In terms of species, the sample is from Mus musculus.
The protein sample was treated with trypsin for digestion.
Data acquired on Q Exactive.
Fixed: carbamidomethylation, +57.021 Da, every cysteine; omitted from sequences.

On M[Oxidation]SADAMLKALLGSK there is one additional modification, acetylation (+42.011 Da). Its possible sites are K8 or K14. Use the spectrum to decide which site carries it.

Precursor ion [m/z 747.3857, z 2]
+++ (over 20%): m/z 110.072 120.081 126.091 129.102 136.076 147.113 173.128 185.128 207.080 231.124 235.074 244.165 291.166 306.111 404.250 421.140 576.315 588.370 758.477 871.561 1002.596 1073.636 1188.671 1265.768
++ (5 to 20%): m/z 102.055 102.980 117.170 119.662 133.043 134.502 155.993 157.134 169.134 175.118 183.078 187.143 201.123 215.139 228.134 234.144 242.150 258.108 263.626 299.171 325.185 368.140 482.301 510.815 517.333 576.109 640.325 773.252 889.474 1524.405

A fit to y1 at 147.113, y3 at 291.166 and y6 at 588.370 is obtained with K8 and not with K14. The modified site is K8, giving M[Oxidation]SADAMLK[Acetyl]ALLGSK.

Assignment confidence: 99%
Fragment ions:
* 126.091 = immonium K(ac)-NH3
* 129.102 = y1-H2O
* 147.113 = y1
* 157.134 = internal-AL-CO
* 185.128 = internal-AL
* 207.080 = a2
* 234.144 = y2
* 235.074 = b2
* 242.150 = internal-K[Acetyl]A
* 258.108 = internal-ADA
* 291.166 = y3
* 306.111 = b3
* 404.250 = y4
* 421.140 = b4
* 517.333 = y5
* 588.370 = y6
* 758.477 = y7
* 871.561 = y8
* 1002.596 = y9
* 1073.636 = y10
* 1188.671 = y11